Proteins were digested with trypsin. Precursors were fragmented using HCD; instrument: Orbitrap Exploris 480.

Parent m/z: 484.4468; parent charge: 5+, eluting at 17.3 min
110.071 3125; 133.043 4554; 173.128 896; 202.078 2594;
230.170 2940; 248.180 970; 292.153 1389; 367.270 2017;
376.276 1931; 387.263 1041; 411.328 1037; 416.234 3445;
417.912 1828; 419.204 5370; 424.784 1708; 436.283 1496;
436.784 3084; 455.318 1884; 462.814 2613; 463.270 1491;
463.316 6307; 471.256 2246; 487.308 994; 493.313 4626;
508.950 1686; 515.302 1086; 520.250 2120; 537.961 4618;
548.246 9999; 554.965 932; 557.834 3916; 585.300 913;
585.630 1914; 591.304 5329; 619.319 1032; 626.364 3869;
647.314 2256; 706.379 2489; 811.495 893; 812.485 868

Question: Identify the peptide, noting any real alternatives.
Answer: RFDEVC[+57.0215]SLC[+57.0215]HEHDK[+229.1629]K[+229.1629]
Confidence: very high, 99%

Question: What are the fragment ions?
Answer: y1 = 376.276, y2 2+ = 367.270, y3 2+ = 424.784, y4 2+ = 493.313, y5 2+ = 557.834, y6 2+ = 626.364, y6 3+ = 417.912, y7 2+ = 706.379, y7 3+ = 471.256, y8 3+ = 508.950, y9 3+ = 537.961, y10 3+ = 591.304, b3 = 419.204, b4 = 548.246, b5 = 647.314, a4 = 520.250, a5 = 619.319, imm H = 110.071, imm C(cam) = 133.043, tag ion = 230.170

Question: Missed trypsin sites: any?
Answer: 2, located after R1 and K14.

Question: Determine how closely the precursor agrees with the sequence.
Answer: Theoretical m/z = 484.4470, thus error = -0.4 ppm.